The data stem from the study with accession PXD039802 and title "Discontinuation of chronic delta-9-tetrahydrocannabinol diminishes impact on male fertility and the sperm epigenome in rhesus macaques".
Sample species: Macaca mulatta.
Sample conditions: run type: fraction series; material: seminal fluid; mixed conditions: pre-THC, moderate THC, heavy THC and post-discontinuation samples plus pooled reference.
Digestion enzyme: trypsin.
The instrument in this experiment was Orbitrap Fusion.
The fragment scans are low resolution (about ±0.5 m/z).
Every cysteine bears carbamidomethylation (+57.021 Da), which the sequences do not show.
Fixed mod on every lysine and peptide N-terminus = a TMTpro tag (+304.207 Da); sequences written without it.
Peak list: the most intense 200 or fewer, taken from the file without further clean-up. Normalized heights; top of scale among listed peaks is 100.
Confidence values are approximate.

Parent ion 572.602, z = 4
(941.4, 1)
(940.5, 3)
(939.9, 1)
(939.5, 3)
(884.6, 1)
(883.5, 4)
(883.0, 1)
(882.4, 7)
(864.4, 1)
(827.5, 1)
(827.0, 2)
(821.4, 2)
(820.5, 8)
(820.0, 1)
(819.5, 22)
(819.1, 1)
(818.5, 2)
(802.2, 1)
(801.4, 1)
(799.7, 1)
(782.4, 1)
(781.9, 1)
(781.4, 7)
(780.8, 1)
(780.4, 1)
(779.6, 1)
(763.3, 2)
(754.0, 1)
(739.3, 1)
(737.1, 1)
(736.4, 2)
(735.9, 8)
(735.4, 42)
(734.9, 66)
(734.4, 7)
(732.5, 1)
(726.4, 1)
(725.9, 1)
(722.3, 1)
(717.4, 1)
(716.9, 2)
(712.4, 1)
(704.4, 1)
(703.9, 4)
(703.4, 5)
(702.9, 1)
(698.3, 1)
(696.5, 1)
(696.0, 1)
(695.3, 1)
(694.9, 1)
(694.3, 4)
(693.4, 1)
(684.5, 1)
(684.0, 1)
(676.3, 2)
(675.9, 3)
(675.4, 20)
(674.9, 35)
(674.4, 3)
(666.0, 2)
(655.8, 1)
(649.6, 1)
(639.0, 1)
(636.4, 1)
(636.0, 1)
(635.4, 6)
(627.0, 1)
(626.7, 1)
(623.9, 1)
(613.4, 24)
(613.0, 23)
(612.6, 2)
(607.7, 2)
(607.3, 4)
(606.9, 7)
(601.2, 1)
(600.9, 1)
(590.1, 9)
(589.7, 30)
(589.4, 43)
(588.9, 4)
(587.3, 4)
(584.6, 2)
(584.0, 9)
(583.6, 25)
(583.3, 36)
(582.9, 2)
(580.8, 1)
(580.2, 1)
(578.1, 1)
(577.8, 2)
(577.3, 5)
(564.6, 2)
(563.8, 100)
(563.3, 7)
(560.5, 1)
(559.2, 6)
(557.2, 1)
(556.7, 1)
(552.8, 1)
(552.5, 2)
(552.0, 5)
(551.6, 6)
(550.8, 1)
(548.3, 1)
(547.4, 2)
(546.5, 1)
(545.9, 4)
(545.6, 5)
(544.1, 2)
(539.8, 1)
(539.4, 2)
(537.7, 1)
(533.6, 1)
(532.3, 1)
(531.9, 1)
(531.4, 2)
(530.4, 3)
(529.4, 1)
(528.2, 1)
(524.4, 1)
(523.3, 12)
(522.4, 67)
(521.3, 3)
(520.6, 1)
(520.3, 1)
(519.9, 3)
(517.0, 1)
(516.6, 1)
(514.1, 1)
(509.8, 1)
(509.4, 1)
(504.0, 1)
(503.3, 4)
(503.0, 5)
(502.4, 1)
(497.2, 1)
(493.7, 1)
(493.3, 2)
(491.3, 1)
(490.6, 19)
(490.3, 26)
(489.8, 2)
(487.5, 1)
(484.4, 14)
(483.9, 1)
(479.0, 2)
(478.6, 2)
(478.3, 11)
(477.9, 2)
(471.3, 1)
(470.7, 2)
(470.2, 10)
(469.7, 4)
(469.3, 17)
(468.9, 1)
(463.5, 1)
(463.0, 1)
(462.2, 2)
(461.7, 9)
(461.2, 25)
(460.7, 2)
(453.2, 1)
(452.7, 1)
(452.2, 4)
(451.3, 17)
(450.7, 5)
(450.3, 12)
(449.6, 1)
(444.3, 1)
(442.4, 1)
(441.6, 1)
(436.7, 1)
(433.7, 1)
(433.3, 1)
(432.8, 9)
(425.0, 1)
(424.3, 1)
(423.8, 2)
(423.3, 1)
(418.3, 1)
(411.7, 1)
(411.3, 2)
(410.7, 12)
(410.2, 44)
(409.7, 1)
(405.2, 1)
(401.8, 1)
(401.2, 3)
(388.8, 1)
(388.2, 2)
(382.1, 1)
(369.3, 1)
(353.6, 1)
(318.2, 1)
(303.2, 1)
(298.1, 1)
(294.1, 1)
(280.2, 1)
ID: LEFSTGPKPSIAK, 0.99
Formula: C87[13C]21H178N18[15N]6O28 | Theoretical neutral mass: 2286.3769 Da | Explained intensity: 31% | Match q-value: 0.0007 | Neutral mass: 2286.379 Da | Order not shown by the fragments: L1-F3, P7-K8, P9-S10
Interpreted peaks: 410.2 y5++, 450.3 y7+++, 451.3 y1, 452.2 y1 iso1, 461.2 b6-H2O++, 522.4 y2, 523.3 y2 iso1, 635.4 y3, 674.9 y7++, 694.3 b3, 703.4 y8++, 734.9 b8++, 781.4 b4, 819.5 y5, 882.4 b5, 939.5 b6